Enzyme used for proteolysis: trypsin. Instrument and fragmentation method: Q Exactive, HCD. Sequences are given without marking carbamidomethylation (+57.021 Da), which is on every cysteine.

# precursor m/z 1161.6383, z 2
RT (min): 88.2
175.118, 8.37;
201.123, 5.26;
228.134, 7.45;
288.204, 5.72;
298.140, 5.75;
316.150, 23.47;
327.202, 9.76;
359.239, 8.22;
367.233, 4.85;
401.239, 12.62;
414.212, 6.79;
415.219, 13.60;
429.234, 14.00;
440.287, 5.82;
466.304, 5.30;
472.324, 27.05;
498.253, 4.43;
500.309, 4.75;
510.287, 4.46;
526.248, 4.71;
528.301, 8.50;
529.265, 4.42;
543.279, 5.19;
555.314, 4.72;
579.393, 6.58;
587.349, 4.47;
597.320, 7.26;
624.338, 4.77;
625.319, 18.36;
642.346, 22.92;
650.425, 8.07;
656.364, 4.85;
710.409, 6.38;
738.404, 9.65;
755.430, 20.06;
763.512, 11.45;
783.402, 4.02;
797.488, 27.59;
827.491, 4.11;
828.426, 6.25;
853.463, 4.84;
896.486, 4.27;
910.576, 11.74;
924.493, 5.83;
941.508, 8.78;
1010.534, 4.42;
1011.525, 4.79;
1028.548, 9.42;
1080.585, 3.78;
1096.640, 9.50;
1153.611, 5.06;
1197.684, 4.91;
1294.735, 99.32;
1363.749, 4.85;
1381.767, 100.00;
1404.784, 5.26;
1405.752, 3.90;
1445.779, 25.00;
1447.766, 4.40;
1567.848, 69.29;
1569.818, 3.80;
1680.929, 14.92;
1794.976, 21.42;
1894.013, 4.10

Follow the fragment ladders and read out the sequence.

Charge 2+ and m/z 1161.6383 put the neutral mass of the precursor at 2321.262 Da.

Reading from the C-terminal end, the y series starts at water plus a proton (19.018):
y1 175.118: +156.100 = R
y2 288.204: +113.086 = L/I
y3 359.239: +71.035 = A
y4 472.324: +113.085 = L/I
y5 587.349: +115.025 = D
y7 797.488: +210.139 = perhaps L/I + P (order unknown)
y8 910.576: +113.088 = L/I
y ion 1096.640: +186.064 = perhaps W, or A + D, or E + G (order unknown)
y ion 1197.684: +101.044 = T
y ion 1294.735: +97.051 = P
y ion 1381.767: +87.032 = S
y ion 1567.848: +186.081 = W
y ion 1680.929: +113.081 = L/I
y ion 1794.976: +114.047 = N
How far from the last y ion to MH+? 527.29 = a gap of unknown composition

b series, N-terminal end first, starting from the mass of a proton (1.007):
b2 201.123: +200.116 = perhaps L/I + S, or T + V (order unknown)
b3 316.150: +115.027 = D
b4 429.234: +113.084 = L/I
b5 528.301: +99.067 = V
b6 642.346: +114.045 = N
b7 755.430: +113.084 = L/I
b8 941.508: +186.078 = W
b9 1028.548: +87.040 = S

Result: [200.116]DLVNLWSPT[186.064]L[210.139]DLALR, incomplete where a mass is shown. Each L may be isoleucine.

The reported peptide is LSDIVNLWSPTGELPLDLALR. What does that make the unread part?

The gap of 200.116 is LS, calculated 200.116.
The gap of 186.064 is GE, calculated 186.064.
The gap of 210.139 is PL, calculated 210.137.
Its calculated mass is 2321.263 Da, and the precursor gives 2321.262.

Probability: 99%
Annotated peaks: {"y1": 175.118, "b2": 201.123, "internal NL": 228.134, "y2": 288.204, "b3-18": 298.140, "b3": 316.150, "internal IVN": 327.202, "y3": 359.239, "a4": 401.239, "internal NLW": 414.212, "internal SDIV": 415.219, "b4": 429.234, "internal IVNL": 440.287, "y4": 472.324, "internal PTGEL": 498.253, "a5": 500.309, "b5-18": 510.287, "b5": 528.301, "y5": 587.349, "b6-18": 624.338, "b6-17": 625.319, "b6": 642.346, "b7-17": 738.404, "b7": 755.430, "y7": 797.488, "y8": 910.576, "b8": 941.508, "b9-18": 1010.534, "b9": 1028.548, "y10": 1096.640, "y11": 1197.684, "y12": 1294.735, "y13-18": 1363.749, "y13": 1381.767, "y14": 1567.848, "y15": 1680.929, "y16": 1794.976}